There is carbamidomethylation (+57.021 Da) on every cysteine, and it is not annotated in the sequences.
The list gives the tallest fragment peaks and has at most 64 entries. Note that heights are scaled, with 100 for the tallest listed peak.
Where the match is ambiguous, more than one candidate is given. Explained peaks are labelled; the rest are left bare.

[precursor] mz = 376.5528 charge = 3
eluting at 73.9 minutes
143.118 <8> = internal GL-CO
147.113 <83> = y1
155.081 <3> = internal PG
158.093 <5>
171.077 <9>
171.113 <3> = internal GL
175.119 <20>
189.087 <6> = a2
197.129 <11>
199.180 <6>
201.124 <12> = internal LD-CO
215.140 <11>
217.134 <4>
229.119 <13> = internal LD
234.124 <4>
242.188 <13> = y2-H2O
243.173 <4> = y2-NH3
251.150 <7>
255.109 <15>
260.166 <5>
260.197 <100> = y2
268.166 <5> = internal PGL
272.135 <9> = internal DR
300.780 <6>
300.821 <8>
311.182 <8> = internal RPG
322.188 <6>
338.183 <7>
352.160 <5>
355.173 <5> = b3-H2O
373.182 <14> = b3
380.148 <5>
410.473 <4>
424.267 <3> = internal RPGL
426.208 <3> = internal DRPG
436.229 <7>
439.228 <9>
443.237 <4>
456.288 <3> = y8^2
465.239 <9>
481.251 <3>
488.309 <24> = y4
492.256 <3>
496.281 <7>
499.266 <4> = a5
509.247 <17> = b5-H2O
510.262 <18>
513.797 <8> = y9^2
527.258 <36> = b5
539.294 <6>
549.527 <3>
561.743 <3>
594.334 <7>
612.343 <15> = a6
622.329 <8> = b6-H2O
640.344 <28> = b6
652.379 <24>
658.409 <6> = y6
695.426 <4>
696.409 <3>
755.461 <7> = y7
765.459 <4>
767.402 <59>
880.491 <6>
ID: TDRPGLLDLK - 0.99
Chemical formula: C49H86N14O16
Monoisotopic mass: 1126.6346 Da
Precursor mass error: +1.7 ppm
Intensity explained: 59%
Backbone bonds with an ion: 8 of 9
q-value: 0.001
Observed mass: 1126.637 Da
Peptide ends: one end was not made by the enzyme

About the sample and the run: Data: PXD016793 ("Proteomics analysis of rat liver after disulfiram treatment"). The analysed material came from Rattus norvegicus. Recorded for this sample: strain: Sprague-Dawley; material: liver; treatment: none (standard diet alone); dose: 0 mg/kg body weight; medium: standard diet; time: 12 weeks. Enzyme: trypsin. Fragment spectra were generated by HCD and measured on Q Exactive.